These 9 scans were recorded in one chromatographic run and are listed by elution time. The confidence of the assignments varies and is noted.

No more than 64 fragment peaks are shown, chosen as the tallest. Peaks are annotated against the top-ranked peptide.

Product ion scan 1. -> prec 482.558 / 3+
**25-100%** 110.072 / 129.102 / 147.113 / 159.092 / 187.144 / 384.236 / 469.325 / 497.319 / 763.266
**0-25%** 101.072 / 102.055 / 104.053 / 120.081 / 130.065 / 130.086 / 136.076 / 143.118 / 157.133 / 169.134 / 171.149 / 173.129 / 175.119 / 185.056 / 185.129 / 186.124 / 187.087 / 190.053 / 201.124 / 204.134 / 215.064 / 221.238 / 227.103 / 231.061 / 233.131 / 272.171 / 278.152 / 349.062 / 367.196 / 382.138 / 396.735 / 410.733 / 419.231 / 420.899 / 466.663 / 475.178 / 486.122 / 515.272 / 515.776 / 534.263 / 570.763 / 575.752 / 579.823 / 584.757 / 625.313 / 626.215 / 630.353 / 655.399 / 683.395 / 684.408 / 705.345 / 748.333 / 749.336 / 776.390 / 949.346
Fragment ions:
147.113: y1 +K
626.215: y6
763.266: y7 +H
382.138: y7^2+
949.346: y8 +W
475.178: y8^2+
384.236: b4
497.319: b5 +I
683.395: b6 +W
410.733: b7^2+ +H
129.102: y1-18
130.086: y1-17
466.663: y8-17^2+
469.325: a5
655.399: a6
104.053: M immonium
110.072: H immonium
159.092: W immonium
Possible sequences:
* RAVGIWHCGS[-18.0106]CM[+15.9949]K	35%

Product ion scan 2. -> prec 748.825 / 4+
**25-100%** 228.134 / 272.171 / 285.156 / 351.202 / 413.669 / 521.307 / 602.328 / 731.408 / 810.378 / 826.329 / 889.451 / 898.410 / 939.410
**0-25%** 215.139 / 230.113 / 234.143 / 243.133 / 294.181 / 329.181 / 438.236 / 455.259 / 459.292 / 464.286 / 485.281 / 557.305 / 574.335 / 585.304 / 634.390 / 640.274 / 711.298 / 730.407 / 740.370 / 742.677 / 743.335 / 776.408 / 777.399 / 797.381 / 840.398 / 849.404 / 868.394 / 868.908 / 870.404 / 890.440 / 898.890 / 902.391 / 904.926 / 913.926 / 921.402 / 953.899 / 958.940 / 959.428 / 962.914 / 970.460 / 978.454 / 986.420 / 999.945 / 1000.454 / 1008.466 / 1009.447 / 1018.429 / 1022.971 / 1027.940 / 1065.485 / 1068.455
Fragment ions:
234.143: y2 +SK
459.292: y4 +PK
730.407: y7 +PSS
898.410: y15^2+
962.914: y16^2+ +E
640.274: b6
711.298: b7 +A
826.329: b8 +D
413.669: b8^2+
939.410: b9 +L
1068.455: b10 +E
849.404: y15-98^2+
913.926: y16-98^2+
953.899: y16-18^2+
978.454: y17-98^2+
921.402: b9-18
1018.429: b18-98^2+
Possible sequences:
* TAHNSEADLEES[+79.9663]FNEHELEPSSPKSK	65%
* TAHNSEADLEESFNEHELEPSS[+79.9663]PKSK	10%

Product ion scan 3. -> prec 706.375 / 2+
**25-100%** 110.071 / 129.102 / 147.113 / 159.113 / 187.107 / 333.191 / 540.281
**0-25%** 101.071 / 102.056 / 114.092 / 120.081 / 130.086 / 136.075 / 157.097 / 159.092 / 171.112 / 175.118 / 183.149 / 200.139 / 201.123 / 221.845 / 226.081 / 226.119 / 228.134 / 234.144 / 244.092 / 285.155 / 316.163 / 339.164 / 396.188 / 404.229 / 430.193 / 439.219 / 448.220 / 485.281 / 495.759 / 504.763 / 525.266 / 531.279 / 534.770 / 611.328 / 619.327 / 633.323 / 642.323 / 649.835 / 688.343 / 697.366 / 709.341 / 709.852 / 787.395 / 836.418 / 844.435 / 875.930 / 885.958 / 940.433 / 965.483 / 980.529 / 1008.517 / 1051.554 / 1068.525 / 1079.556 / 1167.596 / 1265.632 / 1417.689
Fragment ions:
147.113: y1 +K
333.191: y2 +W
404.229: y3 +A
649.835: y12^2+
171.112: b2 +IG
448.220: b9^2+
1008.517: b10 +L
504.763: b10^2+
1079.556: b11 +A
540.281: b11^2+
1265.632: b12 +W
633.323: b12^2+
129.102: y1-18
130.086: y1-17
316.163: y2-17
439.219: b9-18^2+
495.759: b10-18^2+
531.279: b11-18^2+
980.529: a10
1051.554: a11
697.366: parent-18^2+
102.056: E immonium
110.071: H immonium
159.092: W immonium
Possible sequences:
* IGSGGREHTLAWK	99%

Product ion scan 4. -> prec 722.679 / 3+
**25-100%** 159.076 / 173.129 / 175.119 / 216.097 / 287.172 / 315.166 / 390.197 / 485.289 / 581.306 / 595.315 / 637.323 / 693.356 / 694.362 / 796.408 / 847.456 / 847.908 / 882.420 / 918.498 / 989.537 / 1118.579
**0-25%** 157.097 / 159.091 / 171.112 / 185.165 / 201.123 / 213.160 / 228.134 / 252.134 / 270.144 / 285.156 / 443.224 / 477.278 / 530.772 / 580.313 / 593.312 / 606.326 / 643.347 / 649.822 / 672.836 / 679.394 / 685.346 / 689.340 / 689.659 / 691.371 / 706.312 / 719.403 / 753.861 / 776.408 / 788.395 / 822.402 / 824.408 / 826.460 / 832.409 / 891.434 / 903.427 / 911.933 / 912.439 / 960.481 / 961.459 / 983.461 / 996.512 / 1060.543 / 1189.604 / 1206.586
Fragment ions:
175.119: y1 +R
581.306: y5
832.409: y7 +NH
961.459: y8 +Q[+0.9840]
530.772: y9^2+ +V
983.461: y16^2+
689.659: y17^3+ +T
201.123: b2 +VT
270.144: b3-18
173.129: a2
Possible sequences:
* VTSEELHYFVQ[+0.9840]NHFTSAR	30%

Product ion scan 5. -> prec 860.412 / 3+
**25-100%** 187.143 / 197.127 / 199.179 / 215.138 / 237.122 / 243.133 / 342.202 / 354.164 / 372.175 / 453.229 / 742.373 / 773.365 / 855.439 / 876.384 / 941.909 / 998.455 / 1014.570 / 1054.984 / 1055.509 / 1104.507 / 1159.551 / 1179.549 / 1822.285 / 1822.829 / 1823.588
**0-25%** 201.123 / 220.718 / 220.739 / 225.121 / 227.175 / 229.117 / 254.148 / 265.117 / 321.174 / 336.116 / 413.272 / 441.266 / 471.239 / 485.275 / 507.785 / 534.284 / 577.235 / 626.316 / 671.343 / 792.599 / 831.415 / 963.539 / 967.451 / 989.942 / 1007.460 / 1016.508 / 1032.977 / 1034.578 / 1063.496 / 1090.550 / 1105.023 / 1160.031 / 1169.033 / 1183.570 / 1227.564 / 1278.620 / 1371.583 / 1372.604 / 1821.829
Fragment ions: -
Possible sequences: no confident match

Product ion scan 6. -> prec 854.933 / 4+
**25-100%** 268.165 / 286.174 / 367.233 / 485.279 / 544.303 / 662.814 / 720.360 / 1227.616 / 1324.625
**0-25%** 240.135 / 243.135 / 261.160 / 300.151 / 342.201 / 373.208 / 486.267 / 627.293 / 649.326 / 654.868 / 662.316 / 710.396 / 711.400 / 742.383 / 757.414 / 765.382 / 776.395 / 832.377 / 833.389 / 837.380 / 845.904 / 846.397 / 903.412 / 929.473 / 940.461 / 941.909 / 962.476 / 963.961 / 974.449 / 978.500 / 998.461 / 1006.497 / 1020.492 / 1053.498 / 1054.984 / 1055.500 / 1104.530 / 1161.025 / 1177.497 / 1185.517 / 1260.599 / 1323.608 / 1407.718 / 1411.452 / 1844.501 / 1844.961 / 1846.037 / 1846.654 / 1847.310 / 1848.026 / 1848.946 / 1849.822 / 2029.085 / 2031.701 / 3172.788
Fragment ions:
742.383: y7
941.909: y17^2+
998.461: y18^2+ +L
1054.984: y19^2+ +L
1104.530: y20^2+ +V
261.160: b2 +FL
710.396: b6
654.868: b11^2+
711.400: b12^2+ +L
1020.492: y10-17
Possible sequences:
* FLVHNVKELEVLLM[+15.9949]CNKSYCAE[-18.0106]IAHNVSSK	20%
* FLVHNVKELEVLLM[+15.9949]CNKS[-18.0106]YCAEIAHNVSSK	15%

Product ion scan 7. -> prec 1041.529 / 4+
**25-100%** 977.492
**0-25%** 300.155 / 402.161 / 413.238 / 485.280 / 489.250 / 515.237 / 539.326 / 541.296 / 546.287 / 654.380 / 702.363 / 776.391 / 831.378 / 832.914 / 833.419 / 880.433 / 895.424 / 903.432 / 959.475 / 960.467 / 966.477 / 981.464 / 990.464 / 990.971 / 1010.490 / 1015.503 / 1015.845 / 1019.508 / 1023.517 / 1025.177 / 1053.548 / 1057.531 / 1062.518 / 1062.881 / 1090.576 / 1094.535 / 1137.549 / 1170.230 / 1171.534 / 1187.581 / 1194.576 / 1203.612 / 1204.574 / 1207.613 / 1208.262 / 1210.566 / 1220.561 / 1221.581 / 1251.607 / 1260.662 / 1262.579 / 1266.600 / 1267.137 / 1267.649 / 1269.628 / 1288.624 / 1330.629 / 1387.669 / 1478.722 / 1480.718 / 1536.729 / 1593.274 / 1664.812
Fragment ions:
880.433: y7
977.492: y8 +P
489.250: y8^2+
1090.576: y9 +I
1260.662: y11 +GL
833.419: y23^3+
1170.230: y31^3+
300.155: b3 +GEI
413.238: b4 +L
541.296: b5 +Q
654.380: b6 +I
1267.649: b11
1478.722: b13 +PN
1664.812: b14 +W
832.914: b14^2+
1137.549: b19^2+
1536.729: b28^2+
1593.274: b29^2+ +I
1062.518: b29^3+
776.391: y6-17
959.475: y8-18
960.467: y8-17
981.464: b16-17^2+
Possible sequences:
* GEILQIVNREDPNWWQASHVKEGGSAGLIPSQFLEEK via the M+1 peak	70%
* GEILQIVNREDPNWWQ[+0.9840]ASHVKEGGSAGLIPSQFLEEK	10%

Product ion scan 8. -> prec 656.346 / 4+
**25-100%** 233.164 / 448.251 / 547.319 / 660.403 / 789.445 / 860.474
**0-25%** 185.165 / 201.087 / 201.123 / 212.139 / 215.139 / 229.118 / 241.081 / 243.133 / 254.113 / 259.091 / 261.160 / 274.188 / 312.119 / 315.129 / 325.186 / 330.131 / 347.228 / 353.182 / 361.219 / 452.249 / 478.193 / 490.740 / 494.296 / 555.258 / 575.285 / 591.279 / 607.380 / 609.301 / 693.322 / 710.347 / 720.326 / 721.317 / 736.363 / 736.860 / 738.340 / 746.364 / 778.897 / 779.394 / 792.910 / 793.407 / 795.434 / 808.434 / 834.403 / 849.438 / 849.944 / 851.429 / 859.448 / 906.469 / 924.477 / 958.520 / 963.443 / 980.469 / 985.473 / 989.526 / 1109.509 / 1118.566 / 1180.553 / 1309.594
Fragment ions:
347.228: y3 +SLK
494.296: y4 +F
607.380: y5 +L
795.434: y7 +GM
924.477: y8 +E
736.363: b12^2+
792.910: b13^2+ +L
849.438: b14^2+ +L
906.469: y8-18
851.429: b7-18
736.860: b12^2+ 13C
793.407: b13^2+ 13C
849.944: b14^2+ 13C
Possible sequences:
* KLPENWTDTRETLLEGMLFSLK via the M+1 peak	90%

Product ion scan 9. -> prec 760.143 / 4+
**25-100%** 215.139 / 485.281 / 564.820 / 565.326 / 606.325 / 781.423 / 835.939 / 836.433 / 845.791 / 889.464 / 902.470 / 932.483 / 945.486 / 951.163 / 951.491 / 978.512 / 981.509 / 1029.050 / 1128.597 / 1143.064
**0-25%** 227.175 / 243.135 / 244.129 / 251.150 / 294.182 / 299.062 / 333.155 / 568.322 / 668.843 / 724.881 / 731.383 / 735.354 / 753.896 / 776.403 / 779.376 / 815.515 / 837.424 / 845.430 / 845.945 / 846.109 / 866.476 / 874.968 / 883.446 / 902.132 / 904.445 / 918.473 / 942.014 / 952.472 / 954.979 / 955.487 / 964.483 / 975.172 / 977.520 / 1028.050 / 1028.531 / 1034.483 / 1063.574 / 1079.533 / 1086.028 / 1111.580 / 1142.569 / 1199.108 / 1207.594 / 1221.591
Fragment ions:
294.182: y2 +FK
606.325: y5 +PTN
735.354: y6 +E
1079.533: y9 +KDT
1207.594: y10 +Q
724.881: y12^2+ +LK
781.423: y13^2+ +I
845.945: y14^2+ +E
889.464: y15^2+ +S
954.979: y16^2+ +M
1028.531: y17^2+ +F
1086.028: y18^2+ +D
1142.569: y19^2+ +I
1199.108: y20^2+ +L
845.430: y21^3+ +H
902.132: y23^3+ +GL
951.163: y24^3+ +F
333.155: b3 +NAF
866.476: b8
981.509: b9 +D
1128.597: b10 +F
837.424: y14-17^2+
964.483: b9-17
1143.064: b20-17^2+
902.470: y23^3+ 13C
951.491: y24^3+ 13C
955.487: y16^2+ 13C
Possible sequences:
* NAFGLHLIDFMSEILKQKDTEPTNFK via the M+1 peak	99%

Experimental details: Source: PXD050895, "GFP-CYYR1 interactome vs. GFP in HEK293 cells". Sample source (organism): Homo sapiens. The digestion used trypsin. Which instrument and fragmentation? Q Exactive HF-X and HCD.